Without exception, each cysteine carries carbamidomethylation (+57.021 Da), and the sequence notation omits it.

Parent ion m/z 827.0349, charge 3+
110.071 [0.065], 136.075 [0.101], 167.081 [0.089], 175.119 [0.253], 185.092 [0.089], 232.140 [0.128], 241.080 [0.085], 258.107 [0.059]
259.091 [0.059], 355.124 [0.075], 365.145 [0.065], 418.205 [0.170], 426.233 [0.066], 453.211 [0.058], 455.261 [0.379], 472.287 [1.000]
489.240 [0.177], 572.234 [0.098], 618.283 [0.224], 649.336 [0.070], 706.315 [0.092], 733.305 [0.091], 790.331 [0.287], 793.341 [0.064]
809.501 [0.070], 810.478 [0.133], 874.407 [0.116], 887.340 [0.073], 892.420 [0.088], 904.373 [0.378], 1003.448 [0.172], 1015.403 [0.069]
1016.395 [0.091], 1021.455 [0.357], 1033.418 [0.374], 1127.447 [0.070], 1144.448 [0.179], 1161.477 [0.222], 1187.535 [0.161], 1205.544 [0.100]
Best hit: EENPVHSVEPSIQENGDEAGEGR 0.99
Elemental formula: C100H155N31O43 | Monoisotopic mass: 2478.0895 Da | Error: -2.7 ppm | Protein: Vigilin (Hdlbp, Q8VDJ3) | Order taken from the database: N3-H6, P10-S11, G20-E21
Explained peaks:
imm(H): 110.071
internal PS-H2O: 167.081
y1: 175.119
internal PS: 185.092
y2: 232.140
b2-H2O: 241.080
internal QE: 258.107
b2: 259.091
b3-H2O: 355.124
y4: 418.205
internal PSIQ: 426.233
internal HSVE: 453.211
y5: 489.240
y11-H2O^2+: 572.234
y6: 618.283
b6: 706.315
y7: 733.305
y8: 790.331
b7: 793.341
b8-H2O: 874.407
y9-NH3: 887.340
b8: 892.420
y9: 904.373
b9-H2O: 1003.448
y10-H2O: 1015.403
y10-NH3: 1016.395
b9: 1021.455
y10: 1033.418
y11-NH3: 1144.448
y11: 1161.477
b11-H2O: 1187.535
b11: 1205.544

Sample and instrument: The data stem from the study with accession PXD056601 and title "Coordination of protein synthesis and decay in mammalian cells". Sample from Mus musculus. Protease for the digest: trypsin. Instrument = Orbitrap Exploris 480; fragmentation = HCD.